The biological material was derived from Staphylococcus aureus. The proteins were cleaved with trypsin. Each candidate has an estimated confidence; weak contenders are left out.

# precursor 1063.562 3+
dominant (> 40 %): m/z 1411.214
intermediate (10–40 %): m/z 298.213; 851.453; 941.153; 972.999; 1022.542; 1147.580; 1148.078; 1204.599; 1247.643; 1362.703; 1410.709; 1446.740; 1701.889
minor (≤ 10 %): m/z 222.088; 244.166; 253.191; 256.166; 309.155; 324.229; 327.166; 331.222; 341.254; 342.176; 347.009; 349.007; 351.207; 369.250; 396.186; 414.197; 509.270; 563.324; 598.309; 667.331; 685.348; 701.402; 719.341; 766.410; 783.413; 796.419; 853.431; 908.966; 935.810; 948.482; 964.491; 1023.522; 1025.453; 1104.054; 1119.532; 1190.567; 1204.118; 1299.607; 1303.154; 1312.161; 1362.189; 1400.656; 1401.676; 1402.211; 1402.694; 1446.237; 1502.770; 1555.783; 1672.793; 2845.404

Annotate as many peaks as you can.
256.166 → AIA internal
298.213 → b3
309.155 → PTQ-H2O internal
327.166 → PTQ internal
331.222 → y2
341.254 → a4
351.207 → y5(2+)
369.250 → b4
414.197 → PTQS internal
563.324 → y9(2+)
701.402 → y5
851.453 → y15(2+)
908.966 → y16(2+)
964.491 → y17-NH3(2+)
972.999 → y17(2+)
1022.542 → y18(2+)
1104.054 → y19(2+)
1147.580 → y20(2+)
1148.078 → y20(2+) isotope
1204.118 → y21(2+)
1247.643 → y22(2+)
1303.154 → y23-NH3(2+)
1362.189 → y24(2+)
1402.211 → y25-NH3(2+)
1410.709 → y25(2+)
1411.214 → y25(2+) isotope
1446.237 → y26(2+)
1502.770 → y27(2+)
1701.889 → y15

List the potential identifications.
- LAIAPTQSISYVQN[+0.9840]ATSSVMPIVDQIERR, 99%

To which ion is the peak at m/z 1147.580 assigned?
The peak at m/z 1147.580 is assigned to y20(2+), which represents the last 20 residues (SYVQNATSSVMPIVDQIERR), charge 2+.